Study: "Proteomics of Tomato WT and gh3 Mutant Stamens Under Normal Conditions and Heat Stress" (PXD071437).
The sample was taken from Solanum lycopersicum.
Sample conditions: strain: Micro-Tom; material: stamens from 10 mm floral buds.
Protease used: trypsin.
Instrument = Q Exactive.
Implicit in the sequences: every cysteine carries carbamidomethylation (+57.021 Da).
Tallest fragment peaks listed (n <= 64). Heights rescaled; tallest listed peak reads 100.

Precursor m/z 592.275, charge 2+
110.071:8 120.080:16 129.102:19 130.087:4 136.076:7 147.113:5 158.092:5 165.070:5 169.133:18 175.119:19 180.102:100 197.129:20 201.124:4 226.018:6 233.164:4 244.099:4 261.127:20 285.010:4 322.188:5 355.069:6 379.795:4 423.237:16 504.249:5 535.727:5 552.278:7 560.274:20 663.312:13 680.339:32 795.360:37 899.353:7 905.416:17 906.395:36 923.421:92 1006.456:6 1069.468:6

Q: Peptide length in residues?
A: Its length is 9 residues.

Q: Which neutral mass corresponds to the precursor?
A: Using (m/z − 1.00728) × 2, the mass is 1182.535 Da.

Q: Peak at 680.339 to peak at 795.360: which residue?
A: Delta = 115.021; match: aspartate (D) (residue mass 115.027).

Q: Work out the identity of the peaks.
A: 923.421 y7 | 795.360 y6 | 906.395 y7-NH3 | 680.339 y5 | 197.129 b2-CH4SO | 560.274 p-CH4SO++ | 261.127 b2 | 175.119 y1 | 905.416 y7-H2O | 423.237 y3 | 120.080 imm. F | 663.312 y5-NH3 | 552.278 y4 | 1006.456 y8-CH4SO | 322.188 y2 | 535.727 y8++ | 158.092 y1-NH3

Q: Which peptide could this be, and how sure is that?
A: {"LM[Oxidation]QDQETFR": "very high, 99%"}

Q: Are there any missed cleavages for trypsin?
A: The peptide contains none.

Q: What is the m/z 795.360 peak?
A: The m/z 795.360 peak is y6, meaning the last 6 residues (DQETFR), charge 1+.

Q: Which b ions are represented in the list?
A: b2.

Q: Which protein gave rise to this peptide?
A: V-type proton ATPase subunit C (LOC101251661, A0A3Q7FN07), residues 269 to 277.